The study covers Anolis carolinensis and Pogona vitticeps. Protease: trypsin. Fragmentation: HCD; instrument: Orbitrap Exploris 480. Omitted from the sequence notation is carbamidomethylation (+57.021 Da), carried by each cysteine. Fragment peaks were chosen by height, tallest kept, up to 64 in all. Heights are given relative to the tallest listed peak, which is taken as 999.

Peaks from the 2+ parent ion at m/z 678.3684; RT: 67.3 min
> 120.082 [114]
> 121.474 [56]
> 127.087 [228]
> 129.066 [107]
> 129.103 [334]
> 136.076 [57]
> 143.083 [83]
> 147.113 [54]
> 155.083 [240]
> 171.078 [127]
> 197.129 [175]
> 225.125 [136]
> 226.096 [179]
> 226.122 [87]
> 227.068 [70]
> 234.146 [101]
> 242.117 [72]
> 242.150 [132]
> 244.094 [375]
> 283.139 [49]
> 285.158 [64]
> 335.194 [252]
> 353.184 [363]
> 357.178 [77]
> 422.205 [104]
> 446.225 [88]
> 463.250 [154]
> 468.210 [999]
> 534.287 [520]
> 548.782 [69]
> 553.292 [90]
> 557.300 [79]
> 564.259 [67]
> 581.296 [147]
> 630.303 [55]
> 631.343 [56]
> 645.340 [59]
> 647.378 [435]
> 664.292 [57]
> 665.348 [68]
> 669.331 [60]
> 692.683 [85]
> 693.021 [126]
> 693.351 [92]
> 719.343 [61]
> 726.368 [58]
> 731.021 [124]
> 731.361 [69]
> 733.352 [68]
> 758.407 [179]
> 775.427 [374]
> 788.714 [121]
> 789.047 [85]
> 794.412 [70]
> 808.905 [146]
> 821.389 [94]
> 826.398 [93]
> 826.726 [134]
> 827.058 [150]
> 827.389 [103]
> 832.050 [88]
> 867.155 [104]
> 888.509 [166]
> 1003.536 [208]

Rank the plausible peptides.
[-17.0265]-QIQDLQIAQTSK
How sure: 99%
Lower-ranked matches: none

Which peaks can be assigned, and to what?
468.210 = b4; 534.287 = y5; 647.378 = y6; 244.094 = int QD; 775.427 = y7; 353.184 = b3; 129.103 = y1-H2O; 335.194 = y3; 1003.536 = y9; 758.407 = y7-NH3; 197.129 = a2; 888.509 = y8; 463.250 = y4; 581.296 = b5; 225.125 = b2; 242.150 = int IQ; 234.146 = y2; 446.225 = y4-NH3; 557.300 = y10-H2O^2; 357.178 = int IQD; 564.259 = b5-NH3; 147.113 = y1

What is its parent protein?
Collagen alpha-3(VI) chain (COL6A3, A0A803TB65, Anolis carolinensis), residues 2468 to 2479; number of other genes with the same peptide: 1.

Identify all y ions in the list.
y1, y2, y3, y4, y5, y6, y7, y8 and y9.

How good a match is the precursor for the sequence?
The error is +9.6 ppm, given a calculated m/z of 678.3619.